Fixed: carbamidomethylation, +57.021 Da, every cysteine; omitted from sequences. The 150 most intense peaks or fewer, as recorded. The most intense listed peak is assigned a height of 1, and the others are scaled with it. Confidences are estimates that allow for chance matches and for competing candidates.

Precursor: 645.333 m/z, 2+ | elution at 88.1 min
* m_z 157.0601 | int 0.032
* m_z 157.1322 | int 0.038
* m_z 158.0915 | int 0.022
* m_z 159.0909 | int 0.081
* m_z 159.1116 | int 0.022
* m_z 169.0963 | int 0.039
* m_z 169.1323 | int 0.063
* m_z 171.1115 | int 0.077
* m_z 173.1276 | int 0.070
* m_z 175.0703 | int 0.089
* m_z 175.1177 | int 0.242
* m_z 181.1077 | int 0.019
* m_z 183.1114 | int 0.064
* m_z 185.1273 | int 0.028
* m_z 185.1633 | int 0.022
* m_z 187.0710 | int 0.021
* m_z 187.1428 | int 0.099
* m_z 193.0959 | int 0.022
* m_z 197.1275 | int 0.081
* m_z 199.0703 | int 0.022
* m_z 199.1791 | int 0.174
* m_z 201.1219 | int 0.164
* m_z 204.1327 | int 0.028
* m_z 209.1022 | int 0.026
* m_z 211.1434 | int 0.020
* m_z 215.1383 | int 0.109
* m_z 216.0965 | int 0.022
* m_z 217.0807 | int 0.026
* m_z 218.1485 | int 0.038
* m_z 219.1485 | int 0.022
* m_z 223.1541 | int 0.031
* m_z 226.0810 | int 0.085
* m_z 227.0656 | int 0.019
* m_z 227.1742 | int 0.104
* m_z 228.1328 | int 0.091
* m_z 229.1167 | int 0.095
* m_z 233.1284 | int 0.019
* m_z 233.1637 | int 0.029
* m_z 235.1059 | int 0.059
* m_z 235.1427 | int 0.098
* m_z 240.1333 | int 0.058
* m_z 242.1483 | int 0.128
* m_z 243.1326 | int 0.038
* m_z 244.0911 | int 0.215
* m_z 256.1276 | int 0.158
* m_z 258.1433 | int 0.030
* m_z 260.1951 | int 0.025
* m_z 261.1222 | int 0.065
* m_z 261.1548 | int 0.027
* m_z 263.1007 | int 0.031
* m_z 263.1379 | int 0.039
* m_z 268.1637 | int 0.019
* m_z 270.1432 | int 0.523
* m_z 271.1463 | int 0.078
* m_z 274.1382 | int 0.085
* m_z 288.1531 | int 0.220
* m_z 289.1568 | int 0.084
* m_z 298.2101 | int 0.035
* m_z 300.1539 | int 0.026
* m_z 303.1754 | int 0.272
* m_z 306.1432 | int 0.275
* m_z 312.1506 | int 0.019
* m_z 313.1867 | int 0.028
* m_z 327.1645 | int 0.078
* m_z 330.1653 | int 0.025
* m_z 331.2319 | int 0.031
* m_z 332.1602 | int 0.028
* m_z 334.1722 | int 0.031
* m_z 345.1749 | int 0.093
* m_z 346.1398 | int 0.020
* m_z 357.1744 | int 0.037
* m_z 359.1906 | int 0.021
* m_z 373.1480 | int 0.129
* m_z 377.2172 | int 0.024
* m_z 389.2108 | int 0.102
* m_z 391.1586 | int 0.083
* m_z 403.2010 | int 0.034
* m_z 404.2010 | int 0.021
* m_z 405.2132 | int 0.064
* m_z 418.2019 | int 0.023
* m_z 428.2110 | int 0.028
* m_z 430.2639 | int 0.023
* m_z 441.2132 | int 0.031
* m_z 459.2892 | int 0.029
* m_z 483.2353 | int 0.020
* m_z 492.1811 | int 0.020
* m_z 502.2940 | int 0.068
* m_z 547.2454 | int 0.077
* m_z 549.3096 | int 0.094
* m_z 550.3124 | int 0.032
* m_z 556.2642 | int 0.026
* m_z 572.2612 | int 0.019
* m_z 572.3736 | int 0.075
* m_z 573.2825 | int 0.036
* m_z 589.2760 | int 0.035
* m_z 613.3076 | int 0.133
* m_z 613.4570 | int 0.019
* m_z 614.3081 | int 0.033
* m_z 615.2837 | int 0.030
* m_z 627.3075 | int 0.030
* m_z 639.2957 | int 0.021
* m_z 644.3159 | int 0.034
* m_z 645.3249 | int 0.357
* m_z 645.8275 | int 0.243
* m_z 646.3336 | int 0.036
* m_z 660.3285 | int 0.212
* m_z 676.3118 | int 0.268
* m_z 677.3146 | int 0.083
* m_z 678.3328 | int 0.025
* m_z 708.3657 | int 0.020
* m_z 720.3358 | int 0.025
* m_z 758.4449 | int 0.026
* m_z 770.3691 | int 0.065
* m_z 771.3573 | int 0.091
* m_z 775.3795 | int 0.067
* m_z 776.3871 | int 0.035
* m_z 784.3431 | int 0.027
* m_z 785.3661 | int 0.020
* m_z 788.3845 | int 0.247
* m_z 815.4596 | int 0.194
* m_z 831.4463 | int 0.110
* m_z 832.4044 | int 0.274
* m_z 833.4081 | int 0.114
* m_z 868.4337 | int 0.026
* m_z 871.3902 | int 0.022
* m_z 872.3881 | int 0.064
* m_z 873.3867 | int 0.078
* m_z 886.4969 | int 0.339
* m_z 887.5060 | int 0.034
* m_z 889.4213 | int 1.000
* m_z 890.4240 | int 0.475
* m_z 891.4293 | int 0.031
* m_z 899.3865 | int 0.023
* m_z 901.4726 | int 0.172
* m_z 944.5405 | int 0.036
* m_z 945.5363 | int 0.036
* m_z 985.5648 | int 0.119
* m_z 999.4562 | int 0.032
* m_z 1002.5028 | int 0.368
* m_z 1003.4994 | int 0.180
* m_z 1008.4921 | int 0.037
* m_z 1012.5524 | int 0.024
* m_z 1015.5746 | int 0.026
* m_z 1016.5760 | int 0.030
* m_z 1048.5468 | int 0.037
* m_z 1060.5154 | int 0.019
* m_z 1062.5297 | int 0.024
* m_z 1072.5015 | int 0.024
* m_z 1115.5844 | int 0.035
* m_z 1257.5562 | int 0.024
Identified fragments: y1 +R at 175.12, y3 +NN at 403.20, y4 +W at 589.28, y5 +S at 676.31, y6 +V at 775.38, y7 +G at 832.40, y8 +G at 889.42, y9 +I at 1002.50, y10 +I at 1115.58, b2 +SS at 175.07, b3 +I at 288.15, y1-NH3 at 158.09, y8-NH3 at 872.39, b2-H2O at 157.06, b3-H2O at 270.14, p 2+ at 645.32, int(IGG) at 228.13, imm(W) at 159.09, b3-H2O isotope at 271.15, b3 isotope at 289.16, p 2+ isotope at 645.83, p 2+ 2nd isotope at 646.33, y5 isotope at 677.31, y6 isotope at 776.39, y7 isotope at 833.41, y8 isotope at 890.42, y8 2nd isotope at 891.43, y9 isotope at 1003.50
Candidate: SSIIGGVSWNNR
Match confidence: 99%
Elemental formula: C55H88N18O18
Theoretical neutral mass: 1288.6524 Da
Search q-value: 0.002
Precursor neutral mass: 1288.651 Da

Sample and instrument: For digestion, trypsin was used. The mass spectrometer used was Q Exactive, with HCD as the fragmentation method.